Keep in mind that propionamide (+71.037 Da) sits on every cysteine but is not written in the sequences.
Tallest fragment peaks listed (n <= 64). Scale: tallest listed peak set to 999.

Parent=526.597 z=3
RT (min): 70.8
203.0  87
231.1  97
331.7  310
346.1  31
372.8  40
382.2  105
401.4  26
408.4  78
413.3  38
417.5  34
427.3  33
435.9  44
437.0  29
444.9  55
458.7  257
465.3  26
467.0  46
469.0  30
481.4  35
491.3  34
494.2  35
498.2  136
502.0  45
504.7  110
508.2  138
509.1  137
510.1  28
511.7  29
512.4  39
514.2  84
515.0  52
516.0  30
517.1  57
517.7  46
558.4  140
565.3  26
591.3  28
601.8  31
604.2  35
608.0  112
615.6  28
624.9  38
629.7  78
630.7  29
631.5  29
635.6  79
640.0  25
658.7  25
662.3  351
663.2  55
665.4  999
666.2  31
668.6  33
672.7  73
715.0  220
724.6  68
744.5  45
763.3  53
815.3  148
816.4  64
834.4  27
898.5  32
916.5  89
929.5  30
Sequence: MVDVWLATPFEGGR, 0.99
Mods: none | Calculated mass: 1576.7708 Da | Explained intensity: 41% | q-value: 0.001 | Neutral mass: 1576.769 Da | Order taken from the database: M1-V2, V4-L6, F10-R14
What each peak is: 203.0 (a2), 231.1 (b2), 331.7 (y6++), 346.1 (b3), 382.2 (y7++), 458.7 (b8++), 498.2 (b9-H2O++), 558.4 (y10-H2O++), 565.3 (y5), 608.0 (y11-H2O++), 662.3 (y6), 663.2 (y6 iso1), 715.0 (y13-H2O++), 763.3 (y7), 815.3 (b7), 834.4 (y8), 916.5 (b8)

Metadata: Recorded for this sample: run type: fraction series; organism: Methanosaeta and Candidatus Velamenicoccus archaeovorus (enrichment culture); material: cells; medium: methanogenic medium with limonene as carbon source; fraction: gel slice 10. Peptides were generated by digestion with trypsin. Mass spectrometer: LTQ Orbitrap Velos. Fragmentation method: CID. Fragment tolerance: 0.5 m/z.